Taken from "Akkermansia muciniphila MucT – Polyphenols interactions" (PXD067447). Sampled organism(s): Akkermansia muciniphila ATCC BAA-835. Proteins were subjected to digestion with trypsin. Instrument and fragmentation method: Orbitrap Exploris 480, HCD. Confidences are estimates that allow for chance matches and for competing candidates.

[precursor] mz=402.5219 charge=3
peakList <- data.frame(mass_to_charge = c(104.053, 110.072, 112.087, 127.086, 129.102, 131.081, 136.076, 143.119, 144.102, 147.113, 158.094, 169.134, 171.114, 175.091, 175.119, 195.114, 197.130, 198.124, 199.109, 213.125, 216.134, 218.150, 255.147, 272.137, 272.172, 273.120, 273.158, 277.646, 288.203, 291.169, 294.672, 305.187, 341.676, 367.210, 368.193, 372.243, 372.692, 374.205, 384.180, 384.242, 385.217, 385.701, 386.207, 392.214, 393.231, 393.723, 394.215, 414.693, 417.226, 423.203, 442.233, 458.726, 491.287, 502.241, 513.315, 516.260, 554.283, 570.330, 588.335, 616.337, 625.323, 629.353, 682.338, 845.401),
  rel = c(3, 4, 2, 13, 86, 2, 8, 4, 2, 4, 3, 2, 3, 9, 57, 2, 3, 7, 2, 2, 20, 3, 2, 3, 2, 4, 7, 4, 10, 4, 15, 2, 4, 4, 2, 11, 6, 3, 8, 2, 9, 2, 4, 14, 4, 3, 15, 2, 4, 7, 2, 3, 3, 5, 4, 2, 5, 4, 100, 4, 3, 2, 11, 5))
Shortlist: {"AMSAYGAHNQR": "secure, 99%"}
Modifications: none; Formula: C49H76N18O16S; Protein match: GTP cyclohydrolase FolE2 (folE2, B2ULP4); Protein's organism: Akkermansia muciniphila; Measured neutral mass: 1204.544 Da; Order not fixed by the main ion series: A1-M2, N9-Q10
Fragment assignments: y1 at 175.12, y6 at 682.34, a2 at 175.09, Imm-Y at 136.08, y7++ at 423.20, y9++ at 502.24, y4 at 554.28, y7 at 845.40, Imm-H at 110.07, y3 at 417.23, y4++ at 277.65, y6++ at 341.68, Imm-M at 104.05, y1-NH3 at 158.09, y8++ at 458.73, y5 at 625.32, Imm-R-NH3 at 112.09, y7-NH3++ at 414.69